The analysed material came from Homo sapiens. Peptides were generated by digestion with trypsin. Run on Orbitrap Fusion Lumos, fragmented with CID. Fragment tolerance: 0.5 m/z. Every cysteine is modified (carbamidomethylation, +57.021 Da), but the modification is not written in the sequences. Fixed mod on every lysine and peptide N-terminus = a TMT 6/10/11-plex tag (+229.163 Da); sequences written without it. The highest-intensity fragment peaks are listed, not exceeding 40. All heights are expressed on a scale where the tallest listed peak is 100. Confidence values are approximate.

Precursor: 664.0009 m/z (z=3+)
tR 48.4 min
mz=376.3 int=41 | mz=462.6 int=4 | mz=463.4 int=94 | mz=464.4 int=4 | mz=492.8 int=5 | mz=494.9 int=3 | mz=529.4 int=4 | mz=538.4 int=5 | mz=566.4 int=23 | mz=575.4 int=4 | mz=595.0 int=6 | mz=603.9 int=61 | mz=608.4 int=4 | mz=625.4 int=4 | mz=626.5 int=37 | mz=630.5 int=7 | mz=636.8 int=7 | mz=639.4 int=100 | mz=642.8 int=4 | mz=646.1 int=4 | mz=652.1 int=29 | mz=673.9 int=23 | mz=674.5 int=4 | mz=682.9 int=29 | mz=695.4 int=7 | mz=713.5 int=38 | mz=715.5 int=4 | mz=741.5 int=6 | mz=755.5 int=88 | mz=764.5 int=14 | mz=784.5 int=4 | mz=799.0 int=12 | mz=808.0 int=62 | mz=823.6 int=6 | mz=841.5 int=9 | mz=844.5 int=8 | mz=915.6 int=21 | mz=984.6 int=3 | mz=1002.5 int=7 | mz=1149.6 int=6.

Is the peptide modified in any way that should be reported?
Yes - oxidation on M8.

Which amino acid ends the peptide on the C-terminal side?
K, lysine.

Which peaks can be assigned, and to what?
* 376.3 = y1
* 463.4 = y2
* 626.5 = y3
* 713.5 = y4
* 784.5 = y5
* 841.5 = y6
* 494.9 = y7++
* 538.4 = y8++
* 715.5 = b4
* 844.5 = b5
* 915.6 = b6
* 1002.5 = b7
* 1149.6 = b8
* 575.4 = b8++
* 603.9 = b9++
* 639.4 = b10++
* 682.9 = b11++
* 764.5 = b12++
* 808.0 = b13++
* 608.4 = y3-H2O
* 695.4 = y4-H2O
* 823.6 = y6-H2O
* 529.4 = y8-H2O++
* 984.6 = b7-H2O
* 492.8 = b7-H2O++
* 566.4 = b8-H2O++
* 595.0 = b9-H2O++
* 673.9 = b11-H2O++
* 755.5 = b12-H2O++
* 799.0 = b13-H2O++
* 464.4 = y2 13C

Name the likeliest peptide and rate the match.
LQDEEASM[Oxidation]GASYSK [0.99]

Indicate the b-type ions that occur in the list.
b4, b5, b6, b7, b8, b9, b10, b11, b12 and b13.

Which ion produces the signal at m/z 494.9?
The peak at m/z 494.9 comes from y7++, that is, the last 7 residues (MGASYSK), charge 2+.